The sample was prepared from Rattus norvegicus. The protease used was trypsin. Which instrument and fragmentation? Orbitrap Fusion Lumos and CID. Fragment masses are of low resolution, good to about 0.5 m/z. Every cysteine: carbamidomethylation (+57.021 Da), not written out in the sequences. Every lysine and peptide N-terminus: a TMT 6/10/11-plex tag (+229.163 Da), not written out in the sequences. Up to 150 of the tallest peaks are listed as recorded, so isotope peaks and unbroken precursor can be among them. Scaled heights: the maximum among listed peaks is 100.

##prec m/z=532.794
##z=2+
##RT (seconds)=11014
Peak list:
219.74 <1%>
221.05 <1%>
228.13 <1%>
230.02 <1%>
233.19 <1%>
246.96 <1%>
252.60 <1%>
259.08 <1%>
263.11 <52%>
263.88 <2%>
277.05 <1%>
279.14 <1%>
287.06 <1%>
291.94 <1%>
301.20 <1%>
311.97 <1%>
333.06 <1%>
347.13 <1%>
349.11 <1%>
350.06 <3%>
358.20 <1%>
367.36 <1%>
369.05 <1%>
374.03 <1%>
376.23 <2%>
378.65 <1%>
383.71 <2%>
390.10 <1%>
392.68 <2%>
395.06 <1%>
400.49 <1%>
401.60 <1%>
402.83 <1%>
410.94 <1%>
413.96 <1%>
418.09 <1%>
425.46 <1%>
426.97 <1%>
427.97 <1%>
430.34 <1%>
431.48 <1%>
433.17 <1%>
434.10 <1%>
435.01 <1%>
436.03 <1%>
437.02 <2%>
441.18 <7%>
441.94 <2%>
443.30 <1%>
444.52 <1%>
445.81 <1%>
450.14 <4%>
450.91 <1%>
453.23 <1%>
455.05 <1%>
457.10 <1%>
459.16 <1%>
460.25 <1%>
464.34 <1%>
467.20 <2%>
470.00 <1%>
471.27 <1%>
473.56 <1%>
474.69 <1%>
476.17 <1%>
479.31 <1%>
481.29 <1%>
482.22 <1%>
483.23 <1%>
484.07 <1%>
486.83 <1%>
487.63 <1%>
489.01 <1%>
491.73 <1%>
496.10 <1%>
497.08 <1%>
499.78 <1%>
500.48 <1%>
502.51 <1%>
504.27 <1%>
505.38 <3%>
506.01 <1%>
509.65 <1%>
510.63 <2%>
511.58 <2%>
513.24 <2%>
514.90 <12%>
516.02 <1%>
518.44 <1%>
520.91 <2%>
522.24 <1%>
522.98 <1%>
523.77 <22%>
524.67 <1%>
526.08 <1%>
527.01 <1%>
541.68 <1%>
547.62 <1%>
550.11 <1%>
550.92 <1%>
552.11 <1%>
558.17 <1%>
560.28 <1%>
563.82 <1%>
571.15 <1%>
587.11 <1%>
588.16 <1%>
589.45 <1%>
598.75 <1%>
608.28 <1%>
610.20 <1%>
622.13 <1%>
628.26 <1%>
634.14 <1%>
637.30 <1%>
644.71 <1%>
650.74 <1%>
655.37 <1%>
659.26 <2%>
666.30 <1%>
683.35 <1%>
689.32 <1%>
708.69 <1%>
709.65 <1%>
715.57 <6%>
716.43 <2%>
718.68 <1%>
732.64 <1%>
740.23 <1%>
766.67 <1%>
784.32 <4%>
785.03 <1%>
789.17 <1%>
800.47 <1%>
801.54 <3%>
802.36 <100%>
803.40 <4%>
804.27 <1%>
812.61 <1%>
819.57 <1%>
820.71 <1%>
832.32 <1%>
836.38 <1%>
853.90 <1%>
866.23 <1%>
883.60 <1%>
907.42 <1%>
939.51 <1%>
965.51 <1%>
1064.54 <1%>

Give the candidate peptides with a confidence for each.
AVLDSSPF
Chance of being right: 98%
Also possible: nothing close

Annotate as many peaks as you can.
y2 263.11, y3 350.06, y4 437.02, b3 513.24, p-H2O²⁺ 523.77, b6-H2O 784.32, b6 802.36, b6+i 803.40

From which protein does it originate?
Atypical kinase COQ8A, mitochondrial (Coq8a, Q5BJQ0), residues 248 to 255.

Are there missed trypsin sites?
Zero.